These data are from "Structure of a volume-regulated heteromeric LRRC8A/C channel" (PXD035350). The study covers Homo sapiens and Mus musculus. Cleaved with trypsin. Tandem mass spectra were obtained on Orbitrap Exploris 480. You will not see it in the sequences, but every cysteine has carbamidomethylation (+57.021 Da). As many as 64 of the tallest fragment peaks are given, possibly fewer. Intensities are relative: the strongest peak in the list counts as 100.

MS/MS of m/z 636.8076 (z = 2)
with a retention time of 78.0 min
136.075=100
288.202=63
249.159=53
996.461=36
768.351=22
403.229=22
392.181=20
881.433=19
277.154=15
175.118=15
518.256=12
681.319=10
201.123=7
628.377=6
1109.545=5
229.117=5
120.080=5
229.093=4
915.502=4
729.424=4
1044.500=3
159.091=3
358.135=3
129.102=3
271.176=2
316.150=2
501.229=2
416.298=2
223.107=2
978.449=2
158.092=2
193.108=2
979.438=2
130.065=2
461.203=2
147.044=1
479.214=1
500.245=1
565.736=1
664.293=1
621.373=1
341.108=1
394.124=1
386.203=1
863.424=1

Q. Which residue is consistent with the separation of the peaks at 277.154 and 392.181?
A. A difference of 115.027 is observed; it matches aspartate (D), residue mass 115.027.

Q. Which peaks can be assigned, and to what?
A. y1 175.118 | y2 288.202 | y3 403.229 | y4 518.256 | y5 681.319 | y6 768.351 | y7 881.433 | y8 996.461 | y9 1109.545 | b2 277.154 | b3 392.181 | y1-NH3 158.092 | y2-NH3 271.176 | y3-NH3 386.203 | y4-H2O 500.245 | y4-NH3 501.229 | y5-NH3 664.293 | y7-H2O 863.424 | y8-H2O 978.449 | y8-NH3 979.438 | a2 249.159 | int(LS) 201.123 | int(LD) 229.117 | int(DLS) 316.150 | int(YN[Deamidated]D) 394.124 | int(DLSY) 479.214 | Y immonium 136.075

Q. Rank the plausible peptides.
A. {"YLDLSYN[Deamidated]DIR": 0.99}